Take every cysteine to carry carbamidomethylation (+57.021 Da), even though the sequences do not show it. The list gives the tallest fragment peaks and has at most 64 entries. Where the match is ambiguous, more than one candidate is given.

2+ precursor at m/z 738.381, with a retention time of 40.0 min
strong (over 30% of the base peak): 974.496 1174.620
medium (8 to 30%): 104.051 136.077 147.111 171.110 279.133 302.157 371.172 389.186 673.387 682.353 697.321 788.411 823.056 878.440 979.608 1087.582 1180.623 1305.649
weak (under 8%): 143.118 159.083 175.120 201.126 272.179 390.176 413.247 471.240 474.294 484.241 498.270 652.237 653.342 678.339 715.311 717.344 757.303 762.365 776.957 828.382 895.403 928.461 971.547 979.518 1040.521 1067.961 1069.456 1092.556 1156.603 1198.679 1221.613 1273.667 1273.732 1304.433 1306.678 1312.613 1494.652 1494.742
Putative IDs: {"GIMSIWDQADVIK": 0.99}
PTMs: none
Calculated monoisotopic mass: 1474.7490 Da
Intensity explained: 53%
Backbone bonds with an ion: 8 of 12
Observed mass: 1474.747 Da
Order not shown by the fragments: G1-I2, Q8-A9, D10-I12
Interpreted peaks: 104.051 [M immonium] | 143.118 [a2+] | 147.111 [y1+] | 171.110 [b2+] | 302.157 [b3+] | 371.172 [b4-H2O+] | 389.186 [b4+] | 474.294 [y4+] | 673.387 [y6+] | 788.411 [y7+] | 974.496 [y8+] | 1087.582 [y9+] | 1156.603 [y10-H2O+] | 1174.620 [y10+] | 1305.649 [y11+] | 1312.613 [b12-NH3+]

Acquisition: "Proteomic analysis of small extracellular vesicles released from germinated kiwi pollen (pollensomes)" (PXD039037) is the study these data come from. The biological source of the sample is Actinidia chinensis. Recorded for this sample: material: extracellular vesicles from pollen; treatment: germinated pollen; medium: germination medium (10% sucrose, boric acid, calcium nitrate). The proteins had been digested by trypsin. The instrument was TripleTOF 6600.